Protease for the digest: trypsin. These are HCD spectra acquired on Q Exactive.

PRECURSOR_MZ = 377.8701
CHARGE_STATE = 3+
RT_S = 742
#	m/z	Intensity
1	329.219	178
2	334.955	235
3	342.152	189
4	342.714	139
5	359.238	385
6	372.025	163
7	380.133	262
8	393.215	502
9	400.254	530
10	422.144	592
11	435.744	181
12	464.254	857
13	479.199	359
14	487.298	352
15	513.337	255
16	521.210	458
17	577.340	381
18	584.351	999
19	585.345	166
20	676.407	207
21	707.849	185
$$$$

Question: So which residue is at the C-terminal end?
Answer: Lysine, K.

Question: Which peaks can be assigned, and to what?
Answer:
393.215	y3
464.254	y4
577.340	y5
676.407	y6
435.744	y8++
329.219	y3-CH4SO
400.254	y4-CH4SO
513.337	y5-CH4SO

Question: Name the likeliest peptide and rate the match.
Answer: NFGHVLAVM[+15.9949]K
Confidence: 99%